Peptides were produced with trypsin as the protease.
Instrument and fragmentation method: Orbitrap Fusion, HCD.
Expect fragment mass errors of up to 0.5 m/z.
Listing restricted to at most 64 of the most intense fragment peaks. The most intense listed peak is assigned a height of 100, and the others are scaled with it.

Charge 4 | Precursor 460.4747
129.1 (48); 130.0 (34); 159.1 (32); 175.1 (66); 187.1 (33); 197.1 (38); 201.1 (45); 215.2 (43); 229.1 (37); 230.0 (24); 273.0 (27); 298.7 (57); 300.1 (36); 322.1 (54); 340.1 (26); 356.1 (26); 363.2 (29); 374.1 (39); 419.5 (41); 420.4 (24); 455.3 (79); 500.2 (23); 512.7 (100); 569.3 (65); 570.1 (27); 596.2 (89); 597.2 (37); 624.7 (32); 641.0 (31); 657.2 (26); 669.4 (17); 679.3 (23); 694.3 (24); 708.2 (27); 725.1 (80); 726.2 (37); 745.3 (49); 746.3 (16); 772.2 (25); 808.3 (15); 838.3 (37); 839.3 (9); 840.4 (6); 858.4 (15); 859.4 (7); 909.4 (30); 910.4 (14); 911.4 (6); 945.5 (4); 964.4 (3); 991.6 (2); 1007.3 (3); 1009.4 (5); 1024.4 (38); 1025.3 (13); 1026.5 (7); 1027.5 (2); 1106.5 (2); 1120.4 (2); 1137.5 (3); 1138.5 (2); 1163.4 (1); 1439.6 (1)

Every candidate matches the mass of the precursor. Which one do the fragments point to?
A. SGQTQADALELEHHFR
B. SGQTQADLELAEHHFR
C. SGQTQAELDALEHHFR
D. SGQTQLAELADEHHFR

(C)

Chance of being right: 99%
Fragment annotation: y1 (175.1); y2 (322.1); y4 (596.2); y4++ (298.7); y5 (725.1); y5++ (363.2); y6 (838.3); y7 (909.4); y7++ (455.3); y8 (1024.4); y8++ (512.7); y9 (1137.5); y9++ (569.3); y11++ (669.4); b3 (273.0); b4 (374.1); y5-NH3 (708.2); y8-NH3 (1007.3); b4-H2O (356.1); y4 isotope (597.2); y5 isotope (726.2); y6 isotope (839.3); y7 isotope (910.4); y8 isotope (1025.3); y9 isotope (1138.5)